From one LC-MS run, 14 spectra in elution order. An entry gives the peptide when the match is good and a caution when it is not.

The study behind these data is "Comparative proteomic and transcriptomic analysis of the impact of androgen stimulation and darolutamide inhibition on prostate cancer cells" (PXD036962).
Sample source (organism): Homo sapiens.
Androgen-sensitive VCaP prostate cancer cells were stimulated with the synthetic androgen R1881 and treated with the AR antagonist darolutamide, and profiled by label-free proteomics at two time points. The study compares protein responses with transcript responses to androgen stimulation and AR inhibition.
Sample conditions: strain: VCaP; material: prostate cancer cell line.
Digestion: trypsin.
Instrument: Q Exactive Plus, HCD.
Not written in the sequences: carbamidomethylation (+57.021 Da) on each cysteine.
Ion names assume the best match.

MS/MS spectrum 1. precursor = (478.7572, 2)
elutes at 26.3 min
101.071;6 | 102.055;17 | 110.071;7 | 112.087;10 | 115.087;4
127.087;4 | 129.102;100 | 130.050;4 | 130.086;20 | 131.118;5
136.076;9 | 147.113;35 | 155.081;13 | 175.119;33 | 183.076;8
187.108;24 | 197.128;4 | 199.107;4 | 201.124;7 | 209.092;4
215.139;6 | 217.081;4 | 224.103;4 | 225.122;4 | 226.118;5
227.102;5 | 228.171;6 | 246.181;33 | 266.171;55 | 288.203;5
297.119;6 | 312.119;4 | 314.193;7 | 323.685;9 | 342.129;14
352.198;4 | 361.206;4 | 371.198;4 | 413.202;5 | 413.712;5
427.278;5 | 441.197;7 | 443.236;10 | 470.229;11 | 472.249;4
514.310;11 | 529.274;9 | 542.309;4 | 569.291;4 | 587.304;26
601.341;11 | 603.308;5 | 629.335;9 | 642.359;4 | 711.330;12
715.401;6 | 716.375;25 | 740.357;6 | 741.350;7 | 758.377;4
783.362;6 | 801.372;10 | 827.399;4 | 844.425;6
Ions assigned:
- 147.113: y1
- 246.181: y2
- 361.206: y3
- 587.304: y5
- 715.401: y6
- 711.330: b6
- 129.102: y1-H2O
- 130.086: y1-NH3
- 228.171: y2-H2O
- 569.291: y5-H2O
- 224.103: b2-H2O
- 352.198: b3-H2O
- 342.129: internal PED
- 441.197: internal PEDV
- 102.055: imm E
Suggested sequence: [Formyl]-NVKPEDVK, probability 0.85

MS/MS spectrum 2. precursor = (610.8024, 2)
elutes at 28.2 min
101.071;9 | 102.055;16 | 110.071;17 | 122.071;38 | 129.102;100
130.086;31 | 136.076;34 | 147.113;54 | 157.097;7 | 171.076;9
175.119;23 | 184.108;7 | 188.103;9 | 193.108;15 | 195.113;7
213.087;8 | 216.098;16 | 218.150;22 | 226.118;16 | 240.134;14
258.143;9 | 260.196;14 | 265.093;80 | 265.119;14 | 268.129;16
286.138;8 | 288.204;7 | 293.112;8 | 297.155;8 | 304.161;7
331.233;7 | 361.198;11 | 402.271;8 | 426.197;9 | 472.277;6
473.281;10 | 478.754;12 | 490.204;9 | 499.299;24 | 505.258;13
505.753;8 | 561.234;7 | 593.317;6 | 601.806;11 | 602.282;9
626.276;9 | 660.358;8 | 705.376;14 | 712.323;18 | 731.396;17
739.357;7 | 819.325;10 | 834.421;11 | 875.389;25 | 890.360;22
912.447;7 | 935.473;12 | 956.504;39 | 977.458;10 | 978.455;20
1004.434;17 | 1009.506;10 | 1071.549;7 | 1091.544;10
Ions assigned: none made
Suggested sequence: no reliable match

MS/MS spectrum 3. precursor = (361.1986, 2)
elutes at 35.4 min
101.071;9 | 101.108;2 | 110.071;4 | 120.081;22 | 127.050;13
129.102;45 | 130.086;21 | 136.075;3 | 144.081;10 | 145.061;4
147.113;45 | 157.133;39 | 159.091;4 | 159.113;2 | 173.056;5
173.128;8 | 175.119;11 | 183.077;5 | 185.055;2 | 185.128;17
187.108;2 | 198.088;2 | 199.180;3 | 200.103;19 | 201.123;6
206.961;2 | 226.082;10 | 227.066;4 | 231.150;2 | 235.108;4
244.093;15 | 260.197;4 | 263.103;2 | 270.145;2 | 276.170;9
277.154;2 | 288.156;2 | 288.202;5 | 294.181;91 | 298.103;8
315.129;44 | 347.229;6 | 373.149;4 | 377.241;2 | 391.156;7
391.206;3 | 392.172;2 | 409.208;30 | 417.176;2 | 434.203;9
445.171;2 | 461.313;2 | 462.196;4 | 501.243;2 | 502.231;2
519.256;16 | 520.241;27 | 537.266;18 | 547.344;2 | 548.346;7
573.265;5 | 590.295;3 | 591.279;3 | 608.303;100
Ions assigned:
- 147.113: y1
- 294.181: y2
- 537.266: y5
- 185.128: b2
- 129.102: y1-H2O
- 130.086: y1-NH3
- 276.170: y2-H2O
- 277.154: y2-NH3
- 519.256: y5-H2O
- 520.241: y5-NH3
- 157.133: a2
- 244.093: internal GDA
- 101.108: imm K
- 120.081: imm F
Suggested sequence: ALGDAFK, probability 0.50

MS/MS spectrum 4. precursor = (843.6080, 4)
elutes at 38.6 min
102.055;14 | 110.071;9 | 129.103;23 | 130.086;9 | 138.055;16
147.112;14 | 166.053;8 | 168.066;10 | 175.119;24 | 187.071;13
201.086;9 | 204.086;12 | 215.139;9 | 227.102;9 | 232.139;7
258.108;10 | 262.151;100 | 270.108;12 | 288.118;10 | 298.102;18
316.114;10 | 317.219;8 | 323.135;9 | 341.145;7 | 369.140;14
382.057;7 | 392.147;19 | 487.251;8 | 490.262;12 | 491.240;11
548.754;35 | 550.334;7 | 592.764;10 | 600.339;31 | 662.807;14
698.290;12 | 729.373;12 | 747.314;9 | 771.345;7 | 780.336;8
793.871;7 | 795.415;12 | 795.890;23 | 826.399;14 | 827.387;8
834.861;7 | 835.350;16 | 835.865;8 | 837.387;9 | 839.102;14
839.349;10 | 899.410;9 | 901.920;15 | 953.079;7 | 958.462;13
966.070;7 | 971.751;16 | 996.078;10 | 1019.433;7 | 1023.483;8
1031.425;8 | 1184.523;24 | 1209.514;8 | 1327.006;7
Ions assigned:
- 175.119: y1
- 262.151: y2
- 490.262: y4
- 491.240: y8++
- 548.754: y9++
- 662.807: y11++
- 899.410: y15++
- 1209.514: y21++
- 971.751: y26+++
- 187.071: b2
- 316.114: b3
- 298.102: b3-H2O
- 369.140: b4-H2O
- 102.055: a1
- 288.118: a3
- 839.102: prec-NH3++++
- 258.108: internal GEA
- 110.071: imm H
- 839.349: prec-NH3++++ M+1
Suggested sequence: EGEAAGGDHETESTSDKETDIDDRYGDLDSR at M+1, probability 0.90

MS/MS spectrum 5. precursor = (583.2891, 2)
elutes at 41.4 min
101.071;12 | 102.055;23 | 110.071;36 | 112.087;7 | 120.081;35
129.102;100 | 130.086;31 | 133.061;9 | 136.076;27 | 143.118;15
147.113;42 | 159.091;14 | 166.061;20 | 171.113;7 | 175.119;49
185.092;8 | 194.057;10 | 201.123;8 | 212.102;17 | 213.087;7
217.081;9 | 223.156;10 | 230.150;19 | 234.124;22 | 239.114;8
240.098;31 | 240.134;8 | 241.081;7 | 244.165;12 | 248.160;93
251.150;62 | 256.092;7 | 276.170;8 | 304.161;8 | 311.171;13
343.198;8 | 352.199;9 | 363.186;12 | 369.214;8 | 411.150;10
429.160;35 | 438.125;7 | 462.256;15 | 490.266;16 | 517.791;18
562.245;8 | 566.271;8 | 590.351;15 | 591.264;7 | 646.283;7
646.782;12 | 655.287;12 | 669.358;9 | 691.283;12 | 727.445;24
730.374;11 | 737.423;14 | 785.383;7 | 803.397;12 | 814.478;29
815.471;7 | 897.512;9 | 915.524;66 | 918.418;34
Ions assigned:
- 147.113: y1
- 248.160: y2
- 363.186: y3
- 462.256: y4
- 590.351: y5
- 737.423: y6
- 369.214: y6++
- 429.160: b4
- 803.397: b7
- 918.418: b8
- 129.102: y1-H2O
- 130.086: y1-NH3
- 230.150: y2-H2O
- 213.087: b2-H2O
- 411.150: b4-H2O
- 785.383: b7-H2O
- 102.055: a1
- 343.198: internal KVD
- 490.266: internal FKVD
- 120.081: imm F
Suggested sequence: ETTD[Dehydrated]FKVDTK, probability 0.40; or ETT[Dehydrated]DFKVDTK, probability 0.20; or ET[Dehydrated]TDFKVDTK, probability 0.15; or E[Dehydrated]TTDFKVDTK, probability 0.15
The fragments leave the site open.

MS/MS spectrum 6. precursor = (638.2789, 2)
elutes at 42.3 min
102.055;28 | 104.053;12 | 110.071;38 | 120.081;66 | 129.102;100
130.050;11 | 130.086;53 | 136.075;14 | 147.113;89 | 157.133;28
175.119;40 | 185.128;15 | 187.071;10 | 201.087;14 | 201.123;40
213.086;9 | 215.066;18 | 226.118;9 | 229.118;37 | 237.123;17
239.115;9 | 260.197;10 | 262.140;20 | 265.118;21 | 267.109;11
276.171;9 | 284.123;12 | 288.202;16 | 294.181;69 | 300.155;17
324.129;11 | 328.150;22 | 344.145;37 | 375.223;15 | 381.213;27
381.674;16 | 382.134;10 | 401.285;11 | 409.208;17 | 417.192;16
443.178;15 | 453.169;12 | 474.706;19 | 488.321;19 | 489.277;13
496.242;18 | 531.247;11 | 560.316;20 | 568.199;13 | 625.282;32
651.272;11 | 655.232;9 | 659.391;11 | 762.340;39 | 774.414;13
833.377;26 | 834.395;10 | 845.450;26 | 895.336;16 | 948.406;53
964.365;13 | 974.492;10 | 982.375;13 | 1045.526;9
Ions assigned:
- 147.113: y1
- 294.181: y2
- 381.213: y3
- 496.242: y4
- 625.282: y5
- 762.340: y6
- 381.674: y6++
- 833.377: y7
- 417.192: y7++
- 948.406: y8
- 474.706: y8++
- 531.247: y9++
- 215.066: b2
- 328.150: b3
- 443.178: b4
- 651.272: b6
- 895.336: b8
- 982.375: b9
- 129.102: y1-H2O
- 130.086: y1-NH3
- 276.171: y2-H2O
- 964.365: b9-H2O
- 187.071: a2
- 300.155: a3
- 201.123: internal ID-CO
- 229.118: internal ID
- 239.115: internal HE-CO
- 267.109: internal HE
- 324.129: internal DAH
- 382.134: internal HED
- 453.169: internal DAHE
- 102.055: imm E
- 110.071: imm H
- 120.081: imm F
Suggested sequence: [Formyl]-GEIDAHEDSFK, probability 0.90

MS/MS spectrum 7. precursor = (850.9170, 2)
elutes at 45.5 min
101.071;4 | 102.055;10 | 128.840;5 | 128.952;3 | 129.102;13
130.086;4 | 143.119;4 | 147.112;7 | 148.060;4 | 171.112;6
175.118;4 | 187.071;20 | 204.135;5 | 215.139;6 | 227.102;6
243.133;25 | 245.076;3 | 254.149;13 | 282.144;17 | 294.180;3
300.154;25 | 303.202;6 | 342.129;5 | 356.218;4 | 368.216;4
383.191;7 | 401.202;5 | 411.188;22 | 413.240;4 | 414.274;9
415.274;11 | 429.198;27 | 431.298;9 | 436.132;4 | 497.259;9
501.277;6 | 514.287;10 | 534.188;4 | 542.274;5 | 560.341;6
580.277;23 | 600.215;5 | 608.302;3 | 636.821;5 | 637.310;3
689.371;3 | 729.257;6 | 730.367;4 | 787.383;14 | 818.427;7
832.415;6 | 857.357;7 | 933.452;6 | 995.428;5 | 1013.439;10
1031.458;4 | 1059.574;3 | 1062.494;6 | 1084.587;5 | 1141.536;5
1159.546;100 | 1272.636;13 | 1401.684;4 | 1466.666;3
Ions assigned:
- 147.112: y1
- 303.202: y2
- 431.298: y3
- 560.341: y4
- 818.427: y6
- 933.452: y7
- 1062.494: y8
- 1159.546: y9
- 580.277: y9++
- 1272.636: y10
- 636.821: y10++
- 1401.684: y11
- 187.071: b2
- 300.154: b3
- 429.198: b4
- 129.102: y1-H2O
- 130.086: y1-NH3
- 414.274: y3-NH3
- 1141.536: y9-H2O
- 282.144: b3-H2O
- 411.188: b4-H2O
- 102.055: a1
- 401.202: a4
- 143.119: internal GL-CO
- 171.112: internal GL
- 215.139: internal LE-CO
- 227.102: internal PE
- 243.133: internal LE
- 245.076: internal ED
- 342.129: internal PED
- 356.218: internal LEL
- 413.240: internal GLEL
- 600.215: internal PEDEE
- 729.257: internal PEDEEE
Suggested sequence: EGLELPEDEEEKK[Formyl]K, probability 0.85

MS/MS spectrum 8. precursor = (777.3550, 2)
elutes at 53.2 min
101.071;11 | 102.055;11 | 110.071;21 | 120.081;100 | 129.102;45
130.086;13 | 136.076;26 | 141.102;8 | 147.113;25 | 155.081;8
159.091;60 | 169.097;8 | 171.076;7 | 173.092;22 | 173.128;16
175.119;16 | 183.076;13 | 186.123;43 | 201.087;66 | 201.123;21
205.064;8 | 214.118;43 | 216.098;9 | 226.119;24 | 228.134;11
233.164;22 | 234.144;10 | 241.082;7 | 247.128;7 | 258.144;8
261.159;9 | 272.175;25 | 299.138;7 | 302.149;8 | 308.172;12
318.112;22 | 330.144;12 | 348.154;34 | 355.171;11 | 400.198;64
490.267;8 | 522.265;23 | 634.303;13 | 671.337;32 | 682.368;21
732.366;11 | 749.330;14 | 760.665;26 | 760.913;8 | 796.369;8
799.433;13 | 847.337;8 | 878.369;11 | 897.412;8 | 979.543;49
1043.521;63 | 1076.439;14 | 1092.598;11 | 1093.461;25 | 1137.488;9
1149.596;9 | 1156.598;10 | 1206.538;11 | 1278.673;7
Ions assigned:
- 247.128: y2
- 634.303: y6
- 749.330: y7
- 878.369: y8
- 1093.461: y10
- 1206.538: y11
- 201.087: b2
- 348.154: b3
- 1076.439: y10-NH3
- 183.076: b2-H2O
- 330.144: b3-H2O
- 102.055: a1
- 173.092: a2
- 120.081: imm F
Suggested sequence: EAFLNTEDKGDSLD, probability 0.99

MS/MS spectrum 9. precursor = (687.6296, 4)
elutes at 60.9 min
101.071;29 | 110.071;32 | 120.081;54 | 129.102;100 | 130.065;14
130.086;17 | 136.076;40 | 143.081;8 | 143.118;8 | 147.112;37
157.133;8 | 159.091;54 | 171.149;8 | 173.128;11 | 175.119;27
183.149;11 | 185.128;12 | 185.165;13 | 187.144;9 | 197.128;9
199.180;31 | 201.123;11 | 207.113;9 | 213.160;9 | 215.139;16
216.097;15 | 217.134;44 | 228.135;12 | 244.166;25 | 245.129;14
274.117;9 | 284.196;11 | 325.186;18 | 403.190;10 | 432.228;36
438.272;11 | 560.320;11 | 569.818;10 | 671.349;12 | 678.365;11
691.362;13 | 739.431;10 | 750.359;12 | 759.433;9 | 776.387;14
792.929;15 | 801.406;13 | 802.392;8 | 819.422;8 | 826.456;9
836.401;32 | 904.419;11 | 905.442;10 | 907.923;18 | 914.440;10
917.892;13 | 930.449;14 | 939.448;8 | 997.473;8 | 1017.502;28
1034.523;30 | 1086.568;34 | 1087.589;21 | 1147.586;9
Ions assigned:
- 147.112: y1
- 432.228: y4
- 560.320: y5
- 691.362: y6
- 819.422: y7
- 1147.586: y10
- 792.929: y14++
- 216.097: b2
- 1034.523: b9
- 129.102: y1-H2O
- 130.086: y1-NH3
- 802.392: y7-NH3
- 930.449: y8-NH3
- 403.190: b7-NH3++
- 904.419: b8-NH3
- 1017.502: b9-NH3
- 678.365: b12-NH3++
- 101.071: a1
- 325.186: internal PIN
- 438.272: internal PINL
- 110.071: imm H
Suggested sequence: QSIQHNNVLKPINLLSQQMKPGMK at M+1, probability 0.85

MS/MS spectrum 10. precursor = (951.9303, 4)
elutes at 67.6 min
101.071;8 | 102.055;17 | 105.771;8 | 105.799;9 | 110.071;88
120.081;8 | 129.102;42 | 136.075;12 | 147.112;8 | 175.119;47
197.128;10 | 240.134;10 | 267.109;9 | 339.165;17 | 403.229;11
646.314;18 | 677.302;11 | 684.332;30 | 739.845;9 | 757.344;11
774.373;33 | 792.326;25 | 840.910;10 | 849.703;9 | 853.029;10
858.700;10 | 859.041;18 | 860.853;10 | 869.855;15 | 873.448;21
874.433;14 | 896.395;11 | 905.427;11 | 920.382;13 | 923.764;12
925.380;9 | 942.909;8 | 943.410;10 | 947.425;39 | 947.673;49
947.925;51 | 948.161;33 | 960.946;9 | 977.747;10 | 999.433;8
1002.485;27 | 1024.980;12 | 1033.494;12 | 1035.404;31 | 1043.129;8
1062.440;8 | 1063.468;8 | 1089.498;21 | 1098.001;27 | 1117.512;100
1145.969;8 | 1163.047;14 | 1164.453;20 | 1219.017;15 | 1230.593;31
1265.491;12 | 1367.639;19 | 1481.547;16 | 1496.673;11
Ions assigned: none made
Suggested sequence: unidentified

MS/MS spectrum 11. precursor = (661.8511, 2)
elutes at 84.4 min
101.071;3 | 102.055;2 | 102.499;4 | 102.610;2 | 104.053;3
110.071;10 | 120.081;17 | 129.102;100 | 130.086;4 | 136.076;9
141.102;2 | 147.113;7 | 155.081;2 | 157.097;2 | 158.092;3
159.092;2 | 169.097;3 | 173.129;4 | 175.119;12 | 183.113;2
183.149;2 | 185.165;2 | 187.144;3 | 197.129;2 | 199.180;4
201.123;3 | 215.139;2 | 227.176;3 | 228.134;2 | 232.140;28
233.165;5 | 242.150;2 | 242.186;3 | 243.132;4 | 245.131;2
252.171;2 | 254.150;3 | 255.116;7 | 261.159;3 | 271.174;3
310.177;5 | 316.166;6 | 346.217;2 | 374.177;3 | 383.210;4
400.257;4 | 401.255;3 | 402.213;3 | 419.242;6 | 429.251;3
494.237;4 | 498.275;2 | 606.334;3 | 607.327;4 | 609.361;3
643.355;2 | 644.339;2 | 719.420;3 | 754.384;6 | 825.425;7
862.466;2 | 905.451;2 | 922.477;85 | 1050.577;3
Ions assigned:
- 175.119: y1
- 232.140: y2
- 494.237: y4
- 754.384: y6
- 825.425: y7
- 922.477: y8
- 1050.577: y9
- 498.275: b4
- 158.092: y1-NH3
- 905.451: y8-NH3
- 255.116: b2-H2O
- 383.210: b3-H2O
- 245.131: a2
- 141.102: internal PA-CO
- 169.097: internal PA
- 233.165: internal FI-CO
- 242.186: internal LK
- 261.159: internal FI
- 316.166: internal PAF
- 429.251: internal PAFI
- 104.053: imm M
- 120.081: imm F
Suggested sequence: [Formyl]-MLKPAFIFDGR, probability 0.80; or MLK[Formyl]PAFIFDGR, probability 0.05
The fragments leave the site open.

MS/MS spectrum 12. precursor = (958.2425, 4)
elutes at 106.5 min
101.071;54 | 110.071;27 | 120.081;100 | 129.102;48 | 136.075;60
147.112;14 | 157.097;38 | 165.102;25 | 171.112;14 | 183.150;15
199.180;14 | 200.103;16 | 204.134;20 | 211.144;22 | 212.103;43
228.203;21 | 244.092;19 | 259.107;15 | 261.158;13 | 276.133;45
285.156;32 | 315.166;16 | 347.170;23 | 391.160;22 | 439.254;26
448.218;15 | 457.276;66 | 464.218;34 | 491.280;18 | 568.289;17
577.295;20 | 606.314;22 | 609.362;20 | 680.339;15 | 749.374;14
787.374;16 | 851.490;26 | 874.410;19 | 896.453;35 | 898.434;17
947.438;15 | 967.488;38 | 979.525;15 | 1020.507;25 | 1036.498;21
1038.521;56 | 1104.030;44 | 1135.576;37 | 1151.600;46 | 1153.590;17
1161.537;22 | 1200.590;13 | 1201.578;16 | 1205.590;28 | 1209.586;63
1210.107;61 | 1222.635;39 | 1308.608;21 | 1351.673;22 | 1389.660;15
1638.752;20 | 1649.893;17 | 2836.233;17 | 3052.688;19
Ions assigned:
- 147.112: y1
- 491.280: y4
- 606.314: y5
- 1205.590: y10
- 1104.030: y19++
- 1209.586: y21++
- 157.097: b2
- 285.156: b3
- 1200.590: y21-H2O++
- 129.102: a2
- 439.254: internal PLLD
- 609.362: internal PLLDAV
- 101.071: imm Q
- 136.075: imm Y
Suggested sequence: GVQPLLDAVLEYLPNPSEVQNYAILNKEDDSKEK at M+1, probability 0.40

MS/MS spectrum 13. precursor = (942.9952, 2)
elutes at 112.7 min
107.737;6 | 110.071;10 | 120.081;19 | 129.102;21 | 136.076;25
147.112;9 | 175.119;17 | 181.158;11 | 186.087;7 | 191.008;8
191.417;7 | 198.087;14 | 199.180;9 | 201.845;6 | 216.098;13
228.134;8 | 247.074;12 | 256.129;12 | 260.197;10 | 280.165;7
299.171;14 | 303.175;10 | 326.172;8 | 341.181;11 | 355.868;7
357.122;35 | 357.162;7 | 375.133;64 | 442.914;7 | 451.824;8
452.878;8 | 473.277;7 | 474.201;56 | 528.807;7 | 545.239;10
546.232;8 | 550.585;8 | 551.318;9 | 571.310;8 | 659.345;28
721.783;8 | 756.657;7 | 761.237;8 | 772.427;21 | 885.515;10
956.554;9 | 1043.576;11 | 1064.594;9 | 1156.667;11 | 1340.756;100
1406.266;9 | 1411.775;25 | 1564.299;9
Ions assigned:
- 175.119: y1
- 303.175: y3
- 473.277: y5
- 659.345: y7
- 772.427: y8
- 885.515: y9
- 956.554: y10
- 1043.576: y11
- 1156.667: y12
- 1340.756: y14
- 1411.775: y15
- 247.074: b2
- 375.133: b3
- 474.201: b4
- 545.239: b5
- 357.122: b3-H2O
- 198.087: internal SQ-H2O
- 216.098: internal SQ
- 228.134: internal QV
- 256.129: internal APS
- 299.171: internal QVA
Suggested sequence: [Formyl]-MSQVAPSLSALIGEAVGAR, probability 0.90

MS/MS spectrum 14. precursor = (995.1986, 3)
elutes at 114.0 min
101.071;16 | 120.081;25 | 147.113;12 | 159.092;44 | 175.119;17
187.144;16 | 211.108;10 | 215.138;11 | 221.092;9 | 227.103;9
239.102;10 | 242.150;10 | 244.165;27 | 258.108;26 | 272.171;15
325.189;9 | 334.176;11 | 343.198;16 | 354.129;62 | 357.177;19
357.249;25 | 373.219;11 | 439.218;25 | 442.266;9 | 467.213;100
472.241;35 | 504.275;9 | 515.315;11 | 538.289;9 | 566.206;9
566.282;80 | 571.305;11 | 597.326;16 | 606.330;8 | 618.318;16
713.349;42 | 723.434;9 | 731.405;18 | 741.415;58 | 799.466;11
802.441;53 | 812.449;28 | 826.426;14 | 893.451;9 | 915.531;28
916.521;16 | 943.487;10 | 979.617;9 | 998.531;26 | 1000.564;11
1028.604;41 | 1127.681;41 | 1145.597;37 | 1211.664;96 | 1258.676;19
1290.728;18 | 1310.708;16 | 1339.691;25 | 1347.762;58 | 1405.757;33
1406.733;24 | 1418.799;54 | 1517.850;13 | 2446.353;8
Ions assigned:
- 175.119: y1
- 272.171: y2
- 373.219: y3
- 799.466: y7
- 1211.664: y11
- 606.330: y11++
- 1310.708: y12
- 442.266: b4
- 723.434: b7
- 1339.691: b13
- 597.326: y11-H2O++
- 120.081: imm F
- 159.092: imm W
Suggested sequence: KALEPALSDISVDWFVPDTVEALLTPR at M+1, probability 0.90